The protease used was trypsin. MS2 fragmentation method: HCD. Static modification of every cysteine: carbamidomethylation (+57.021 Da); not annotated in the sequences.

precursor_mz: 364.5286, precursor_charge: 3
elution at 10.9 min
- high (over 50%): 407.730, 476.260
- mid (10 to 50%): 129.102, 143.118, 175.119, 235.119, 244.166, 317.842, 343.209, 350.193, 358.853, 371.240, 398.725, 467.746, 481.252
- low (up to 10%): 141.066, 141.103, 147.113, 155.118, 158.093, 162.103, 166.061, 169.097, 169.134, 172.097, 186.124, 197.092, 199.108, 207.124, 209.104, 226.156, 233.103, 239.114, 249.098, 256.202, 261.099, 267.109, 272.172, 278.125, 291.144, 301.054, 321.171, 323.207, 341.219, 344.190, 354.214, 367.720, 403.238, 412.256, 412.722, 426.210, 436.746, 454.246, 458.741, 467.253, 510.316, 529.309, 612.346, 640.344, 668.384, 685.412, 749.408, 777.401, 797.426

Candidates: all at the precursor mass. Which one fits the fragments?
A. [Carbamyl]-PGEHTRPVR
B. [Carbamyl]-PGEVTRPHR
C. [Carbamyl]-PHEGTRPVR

[Carbamyl]-PHEGTRPVR, labeled C. In terms of matched b and y ions, the counts are 5 for A, 3 for B and 9 for C.

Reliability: almost certain
Marked peaks: 141.066: b1, 158.093: y1-NH3, 175.119: y1, 186.124: y3++, 239.114: int(HE-CO), 249.098: int(HE-H2O), 267.109: int(HE), 278.125: b2, 317.842: y8+++, 343.209: y6++, 354.214: y3-NH3, 358.853: precursor-NH3+++, 371.240: y3, 398.725: y7-H2O++, 407.730: y7++, 467.253: y8-H2O++, 467.746: y8-NH3++, 476.260: y8++, 510.316: y4-NH3, 668.384: y6-NH3, 685.412: y6, 797.426: y7-NH3